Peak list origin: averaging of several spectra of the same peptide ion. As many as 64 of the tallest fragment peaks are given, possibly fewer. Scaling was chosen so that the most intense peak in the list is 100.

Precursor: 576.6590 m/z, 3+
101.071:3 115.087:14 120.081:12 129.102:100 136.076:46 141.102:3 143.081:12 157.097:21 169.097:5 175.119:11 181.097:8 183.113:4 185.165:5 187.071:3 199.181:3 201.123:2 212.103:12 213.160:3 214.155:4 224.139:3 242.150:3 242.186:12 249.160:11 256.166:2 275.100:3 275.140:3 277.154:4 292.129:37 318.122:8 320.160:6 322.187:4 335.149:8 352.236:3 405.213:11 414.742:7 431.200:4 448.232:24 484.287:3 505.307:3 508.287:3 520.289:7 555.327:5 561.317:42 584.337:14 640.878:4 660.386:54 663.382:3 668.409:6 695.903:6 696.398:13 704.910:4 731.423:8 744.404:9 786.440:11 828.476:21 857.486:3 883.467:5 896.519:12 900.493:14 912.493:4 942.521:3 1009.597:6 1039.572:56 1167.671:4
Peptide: [+43.0058]-IYQLKPNPAVLIC[+57.0215]R, 0.99
Mods: carbamylation on the N-terminus and carbamidomethylation on C13 | Monoisotopic mass: 1726.9552 Da | From protein: Malate synthase A (aceB, P08997) | Taxon: Escherichia coli
Matched peaks: 175.119 [y1 +R] | 335.149 [y2 +C[+57.0215]] | 660.386 [y5 +VLI] | 731.423 [y6 +A] | 828.476 [y7 +P] | 414.742 [y7 2+] | 942.521 [y8 +N] | 1039.572 [y9 +P] | 520.289 [y9 2+] | 704.910 [y12 2+ +QLK] | 157.097 [b1 +[+43.0058]-I] | 320.160 [b2 +Y] | 900.493 [b7] | 640.878 [b11 2+] | 318.122 [y2-NH3] | 322.187 [y5-NH3 2+] | 696.398 [y12-NH3 2+] | 883.467 [b7-NH3] | 129.102 [a1] | 141.102 [internal PA-CO] | 169.097 [internal PA] | 185.165 [internal VL-CO] | 212.103 [internal PN] | 213.160 [internal VL] | 214.155 [internal QL-CO] | 242.150 [internal QL] | 242.186 [internal LK] | 292.129 [internal YQ] | 405.213 [internal YQL] | 101.071 [imm(Q)] | 136.076 [imm(Y)]

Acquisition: The sample material stems from Escherichia coli. The spectra were recorded with HCD fragmentation.